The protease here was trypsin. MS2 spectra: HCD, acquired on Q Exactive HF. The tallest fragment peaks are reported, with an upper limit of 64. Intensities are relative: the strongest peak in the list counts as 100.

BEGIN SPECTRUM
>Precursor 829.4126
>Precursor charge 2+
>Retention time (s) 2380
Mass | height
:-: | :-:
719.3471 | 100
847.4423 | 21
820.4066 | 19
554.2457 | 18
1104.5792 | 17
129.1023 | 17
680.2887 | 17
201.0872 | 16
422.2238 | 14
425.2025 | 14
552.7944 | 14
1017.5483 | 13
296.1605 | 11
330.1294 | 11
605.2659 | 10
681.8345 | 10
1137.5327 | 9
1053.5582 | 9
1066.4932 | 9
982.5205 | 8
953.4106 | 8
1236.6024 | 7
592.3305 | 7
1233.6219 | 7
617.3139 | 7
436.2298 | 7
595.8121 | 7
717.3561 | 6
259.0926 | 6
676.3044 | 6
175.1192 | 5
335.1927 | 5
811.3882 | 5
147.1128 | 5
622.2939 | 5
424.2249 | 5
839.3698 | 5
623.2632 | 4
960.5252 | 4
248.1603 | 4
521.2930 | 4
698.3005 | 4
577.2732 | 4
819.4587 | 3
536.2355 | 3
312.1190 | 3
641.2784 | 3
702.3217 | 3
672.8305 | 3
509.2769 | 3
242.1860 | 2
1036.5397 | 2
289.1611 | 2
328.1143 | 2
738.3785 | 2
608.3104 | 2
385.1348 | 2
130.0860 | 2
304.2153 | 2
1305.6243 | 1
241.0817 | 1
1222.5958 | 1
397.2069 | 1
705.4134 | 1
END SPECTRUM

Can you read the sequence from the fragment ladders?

Precursor m/z 829.4126 at 2+ works out to 1656.811 Da neutral mass.

y fragments, read from the C-terminus, starting with one water and one proton (19.018):
y1 175.1192: +156.1014 = R
y2 289.1611: +114.0419 = N
y3 436.2298: +147.0687 = F
y ion 622.2939: +186.0641 = a mass that would fit W, or A + D, or E + G
y ion 719.3471: +97.0532 = P
y ion 847.4423: +128.0952 = K
y ion 960.5252: +113.0829 = L/I
y ion 1017.5483: +57.0231 = G
y ion 1104.5792: +87.0309 = S
y ion 1233.6219: +129.0427 = E
From the last y ion to the intact peptide (MH+): 424.20 = a gap (residues unknown)

Starting from a proton (1.007), the b series reads from the N-terminus:
b ion 296.1605: +295.1532 = a gap (residues unknown)
b ion 425.2025: +129.0420 = E
b ion 554.2457: +129.0432 = E
b ion 641.2784: +87.0327 = S
b ion 698.3005: +57.0221 = G
b ion 811.3882: +113.0877 = L/I
b ion 1036.5397: +225.1515 = a mass that would fit K + P
b ion 1222.5958: +186.0561 = a mass that would fit A + D, or E + G
What is left from the last b ion to MH+ less water: 417.21 = a gap (residues unknown)

These steps get as far as [295.1532]EESGLKP[186.0561]FNR, leaving the gaps open. Each L may be isoleucine.

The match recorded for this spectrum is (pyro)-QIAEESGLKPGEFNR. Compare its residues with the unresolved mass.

The gap of 295.1532 is (pyro)-QIA, calculated 295.153.
The gap of 186.0561 is GE, calculated 186.064.
The whole peptide comes to 1656.811 Da, against 1656.811 measured.

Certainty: 99%
Assignments: y1 (175.1192) | internal AE (201.0872) | internal EE-H2O (241.0817) | internal LK (242.1860) | internal EE (259.0926) | y2 (289.1611) | b3 (296.1605) | internal AEE-H2O (312.1190) | internal AEE (330.1294) | a4 (397.2069) | y7(2+) (424.2249) | b4 (425.2025) | y3 (436.2298) | y9(2+) (509.2769) | b5-H2O (536.2355) | y10(2+) (552.7944) | b5 (554.2457) | y5-NH3 (605.2659) | y11-H2O(2+) (608.3104) | y11(2+) (617.3139) | y5 (622.2939) | b6-H2O (623.2632) | b6 (641.2784) | y12-H2O(2+) (672.8305) | b7-H2O (680.2887) | y12(2+) (681.8345) | b7 (698.3005) | y6-NH3 (702.3217) | y13(2+) (717.3561) | y6 (719.3471) | b8 (811.3882) | precursor-H2O(2+) (820.4066) | y7 (847.4423) | y8 (960.5252) | y9 (1017.5483) | b10 (1036.5397) | y10 (1104.5792) | b12 (1222.5958) | y11 (1233.6219)